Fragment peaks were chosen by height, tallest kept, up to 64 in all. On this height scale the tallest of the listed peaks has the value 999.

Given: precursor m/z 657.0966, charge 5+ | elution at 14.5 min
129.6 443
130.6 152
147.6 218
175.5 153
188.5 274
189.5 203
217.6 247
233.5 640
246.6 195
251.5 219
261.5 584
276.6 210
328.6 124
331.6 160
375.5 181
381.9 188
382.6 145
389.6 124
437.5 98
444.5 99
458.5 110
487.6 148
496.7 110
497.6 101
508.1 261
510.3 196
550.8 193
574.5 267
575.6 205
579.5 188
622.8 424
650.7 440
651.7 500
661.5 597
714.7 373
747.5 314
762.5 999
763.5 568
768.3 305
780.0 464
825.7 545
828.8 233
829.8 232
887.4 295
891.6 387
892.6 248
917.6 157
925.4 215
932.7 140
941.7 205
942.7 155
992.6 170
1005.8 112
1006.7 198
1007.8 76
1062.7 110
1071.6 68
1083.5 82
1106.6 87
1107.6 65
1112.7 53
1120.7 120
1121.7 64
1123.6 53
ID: MENC(+31.99)LGDSRHEAEKPETSENTETSGKIEK
Probability: 0.80
Close rivals: other (0.20)
Peak labels: y7 at 762.5, y6 at 661.5, y7 13C at 763.5, y15++ at 825.7, y8 at 891.6, y24+++ at 887.4, y5 at 574.5, y8 13C at 892.6, b4 at 510.3, y15+++ at 550.8, y7++ at 381.9, y9 at 992.6, y10 at 1106.6, y10 13C at 1107.6

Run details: In terms of species, the sample is from Mus musculus. Conditions of this sample: strain: TX1072 female embryonic stem cell line or derived clone; material: embryonic stem cell nuclear extract; extract: anti-FLAG immunoprecipitation, on-bead digest. The digesting enzyme was trypsin. MS instrument: Orbitrap Fusion | fragmentation: HCD. Fragments were measured at unit resolution, so match them within 0.5 m/z.